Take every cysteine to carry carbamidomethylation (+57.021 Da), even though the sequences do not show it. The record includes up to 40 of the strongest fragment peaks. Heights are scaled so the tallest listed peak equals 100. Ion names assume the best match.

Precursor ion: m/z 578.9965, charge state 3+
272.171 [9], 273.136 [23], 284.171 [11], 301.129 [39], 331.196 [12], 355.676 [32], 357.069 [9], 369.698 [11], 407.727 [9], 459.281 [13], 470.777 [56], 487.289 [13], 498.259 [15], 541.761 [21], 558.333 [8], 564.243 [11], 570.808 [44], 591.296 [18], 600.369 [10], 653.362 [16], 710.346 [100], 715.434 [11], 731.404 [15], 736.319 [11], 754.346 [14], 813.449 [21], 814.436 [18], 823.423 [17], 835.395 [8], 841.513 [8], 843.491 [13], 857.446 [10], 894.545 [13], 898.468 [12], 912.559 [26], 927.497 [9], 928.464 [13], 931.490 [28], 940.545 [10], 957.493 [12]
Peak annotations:
- y2, 284.171
- y6, 710.346
- y6++, 355.676
- y7, 823.423
- b9, 841.513
- b10, 912.559
- b10-H2O, 894.545
- int(PDDVH), 564.243
Hits: {"IKVIVSGGSALPDDVHK": "fairly confident"}
Chemical formula: C77H131N21O24
Monoisotopic mass: 1733.9676 Da
Intensity explained: 29%
Backbone bonds with an ion: 4 of 16
Residues the ladder does not order: I1-S9, P12-V15, H16-K17

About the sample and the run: The origin of the sample is Myxococcus xanthus. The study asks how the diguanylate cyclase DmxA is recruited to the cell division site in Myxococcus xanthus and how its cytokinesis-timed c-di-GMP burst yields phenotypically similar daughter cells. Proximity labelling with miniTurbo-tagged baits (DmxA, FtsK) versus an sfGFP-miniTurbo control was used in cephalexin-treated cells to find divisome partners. Recorded for this sample: material: cells; treatment: biotin 100 µM and cephalexin 35 µg/ml; time: 4 h; medium: 1% CTT liquid medium; extract: streptavidin enrichment of biotinylated proteins, on-bead tryptic digest. Proteins were cut into peptides with trypsin. MS/MS on Orbitrap Exploris 480, fragmentation by HCD.